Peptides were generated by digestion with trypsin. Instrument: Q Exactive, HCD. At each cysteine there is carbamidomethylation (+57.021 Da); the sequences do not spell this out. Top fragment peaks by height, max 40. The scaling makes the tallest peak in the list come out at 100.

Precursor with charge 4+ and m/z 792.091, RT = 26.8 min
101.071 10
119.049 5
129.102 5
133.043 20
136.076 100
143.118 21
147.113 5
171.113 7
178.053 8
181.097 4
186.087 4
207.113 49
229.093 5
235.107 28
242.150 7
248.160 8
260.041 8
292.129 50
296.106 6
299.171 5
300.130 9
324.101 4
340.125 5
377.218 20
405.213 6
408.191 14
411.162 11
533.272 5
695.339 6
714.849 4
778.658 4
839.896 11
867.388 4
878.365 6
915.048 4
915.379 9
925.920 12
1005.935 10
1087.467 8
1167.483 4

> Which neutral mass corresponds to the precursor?
Take the m/z, subtract 1.00728, multiply what remains by 4, and you get 3164.335 Da.

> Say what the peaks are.
147.113 = y1; 248.160 = y2; 408.191 = y3; 695.339 = y6; 867.388 = y8; 714.849 = y13++; 839.896 = y15++; 925.920 = y17++; 1005.935 = y18++; 1087.467 = y19++; 1167.483 = y20++; 778.658 = y20+++; 878.365 = y24+++; 235.107 = b2; 292.129 = b3; 405.213 = b4; 533.272 = b5; 129.102 = y1-H2O; 207.113 = a2; 377.218 = a4; 143.118 = int(GL-CO); 171.113 = int(GL); 186.087 = int(QG); 229.093 = int(GGN); 242.150 = int(LQ); 296.106 = int(CY-CO); 299.171 = int(GLQ); 300.130 = int(GGNA); 324.101 = int(CY); 101.071 = immonium Q; 133.043 = immonium C(cam); 136.076 = immonium Y

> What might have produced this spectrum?
YAGLQGGNACYCGDSYGRYGKGDSTVCTK 0.99

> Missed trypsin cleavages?
Yes, 2: after R18 and K21.